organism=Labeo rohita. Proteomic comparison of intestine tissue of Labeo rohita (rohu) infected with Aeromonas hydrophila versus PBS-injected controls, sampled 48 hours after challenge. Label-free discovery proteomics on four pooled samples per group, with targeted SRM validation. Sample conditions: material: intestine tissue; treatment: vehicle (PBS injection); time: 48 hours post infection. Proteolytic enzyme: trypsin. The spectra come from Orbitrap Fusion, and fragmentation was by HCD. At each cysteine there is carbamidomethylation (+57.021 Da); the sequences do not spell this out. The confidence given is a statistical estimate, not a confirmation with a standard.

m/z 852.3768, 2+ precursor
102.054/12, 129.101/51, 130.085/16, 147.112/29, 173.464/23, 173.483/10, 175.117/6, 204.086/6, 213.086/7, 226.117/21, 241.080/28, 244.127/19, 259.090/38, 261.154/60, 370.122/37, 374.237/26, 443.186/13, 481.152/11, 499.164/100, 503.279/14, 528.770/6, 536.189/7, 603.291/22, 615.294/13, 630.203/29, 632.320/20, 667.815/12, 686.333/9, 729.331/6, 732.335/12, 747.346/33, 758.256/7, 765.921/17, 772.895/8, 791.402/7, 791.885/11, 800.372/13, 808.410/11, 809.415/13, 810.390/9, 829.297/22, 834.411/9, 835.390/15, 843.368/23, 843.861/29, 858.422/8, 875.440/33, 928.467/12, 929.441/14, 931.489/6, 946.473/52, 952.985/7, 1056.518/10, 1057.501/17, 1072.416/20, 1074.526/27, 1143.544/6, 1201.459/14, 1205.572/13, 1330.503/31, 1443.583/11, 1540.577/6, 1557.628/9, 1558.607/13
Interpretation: [-17.0265]-QEEEMQAKDEELNK - 0.99
Monoisotopic mass: 1702.7356 Da
Mass error: +2.0 ppm
Explained intensity: 78%
Cleavages seen: 12 of 13
Observed mass: 1702.739 Da
Residues whose order the peaks leave open: Q1-E2
Interpreted peaks: {"102.054": "Imm-E", "129.101": "y1-H2O", "130.085": "y1-NH3", "147.112": "y1", "213.086": "a2", "241.080": "b2", "244.127": "y2-NH3", "259.090": "int. EE", "261.154": "y2", "370.122": "b3", "374.237": "y3", "481.152": "b4-H2O", "499.164": "b4", "503.279": "y4", "528.770": "y9-H2O++", "603.291": "y10++", "615.294": "y5-NH3", "630.203": "b5", "632.320": "y5", "667.815": "y11++", "729.331": "y6-H2O", "732.335": "y12++", "747.346": "y6", "758.256": "b6", "829.297": "b7", "843.368": "prec-H2O++", "843.861": "prec-NH3++", "875.440": "y7", "928.467": "y8-H2O", "946.473": "y8", "1056.518": "y9-H2O", "1057.501": "y9-NH3", "1072.416": "b9", "1074.526": "y9", "1201.459": "b10", "1205.572": "y10", "1330.503": "b11", "1443.583": "b12", "1557.628": "b13"}